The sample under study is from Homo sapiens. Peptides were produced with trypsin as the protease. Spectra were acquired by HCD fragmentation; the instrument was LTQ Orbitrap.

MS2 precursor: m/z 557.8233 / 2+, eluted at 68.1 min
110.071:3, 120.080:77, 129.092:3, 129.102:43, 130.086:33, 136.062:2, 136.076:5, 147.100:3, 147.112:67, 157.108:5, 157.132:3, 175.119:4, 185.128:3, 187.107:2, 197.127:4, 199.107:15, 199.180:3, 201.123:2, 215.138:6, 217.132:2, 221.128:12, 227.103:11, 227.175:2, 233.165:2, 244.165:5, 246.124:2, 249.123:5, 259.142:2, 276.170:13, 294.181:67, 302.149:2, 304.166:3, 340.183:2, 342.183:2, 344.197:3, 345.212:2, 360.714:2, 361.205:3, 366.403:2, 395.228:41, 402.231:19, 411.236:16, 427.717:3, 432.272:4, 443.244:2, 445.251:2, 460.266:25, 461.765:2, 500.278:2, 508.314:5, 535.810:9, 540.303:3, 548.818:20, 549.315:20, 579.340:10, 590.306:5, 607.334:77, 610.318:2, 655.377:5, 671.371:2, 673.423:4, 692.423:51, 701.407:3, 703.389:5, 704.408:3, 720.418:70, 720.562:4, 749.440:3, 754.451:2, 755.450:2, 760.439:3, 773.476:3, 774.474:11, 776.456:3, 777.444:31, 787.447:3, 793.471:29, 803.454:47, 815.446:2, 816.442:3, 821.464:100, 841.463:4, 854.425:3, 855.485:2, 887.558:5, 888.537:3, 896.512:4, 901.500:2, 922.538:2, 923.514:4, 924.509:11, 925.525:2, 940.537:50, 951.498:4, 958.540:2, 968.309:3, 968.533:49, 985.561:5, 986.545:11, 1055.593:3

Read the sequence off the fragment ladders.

With a charge of 2+, the precursor at m/z 557.8233 amounts to 1113.632 Da as a neutral molecule.

We read the y series from the C-terminus, starting from water plus a proton (19.018):
y1 147.112: +128.094 = K
y2 294.181: +147.069 = F
y3 395.228: +101.047 = T
y4 508.314: +113.086 = L/I
y5 655.377: +147.063 = F
y6 754.451: +99.074 = V
y8 958.540: +204.089 = maybe F + G; order not shown
Last y ion to MH+: 156.10 = R

b series, read from the N-terminus, starting from a proton (1.007):
b 460.266: +459.259 = a gap, not read here
b 607.334: +147.068 = F
b 720.418: +113.084 = L/I
b 821.464: +101.046 = T
b 968.533: +147.069 = F
Between the last b ion and the whole peptide (MH+ - H2O): 128.10 = K

These singly charged ions give only part of the sequence: R<gap 204.089>VFLTFK. I and L are not distinguished.

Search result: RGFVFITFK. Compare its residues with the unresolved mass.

- GF: calculated 204.090, observed 204.089
Whole peptide: calculated 1113.634 Da, measured 1113.632.

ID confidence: confident, 99%
Peak assignments:
* 821.464 = b7
* 120.080 = imm. F
* 607.334 = b5
* 720.418 = b6
* 147.112 = y1
* 294.181 = y2
* 692.423 = a6
* 940.537 = y8-H2O
* 968.533 = b8
* 803.454 = b7-H2O
* 129.102 = y1-H2O
* 395.228 = y3
* 130.086 = y1-NH3
* 793.471 = a7
* 460.266 = b4
* 549.315 = parent-NH3(2+)
* 548.818 = parent-H2O(2+)
* 402.231 = b7-H2O(2+)
* 411.236 = b7(2+)
* 276.170 = y2-H2O
* 221.128 = TF-CO internal
* 579.340 = a5
* 215.138 = IT internal
* 249.123 = TF internal
* 655.377 = y5
* 508.314 = y4
* 703.389 = b6-NH3
* 590.306 = b5-NH3
* 432.272 = a4
* 197.127 = IT-H2O internal
* 951.498 = b8-NH3
* 304.166 = b5(2+)
* 958.540 = y8
* 443.244 = b4-NH3
* 360.714 = b6(2+)
* 754.451 = y6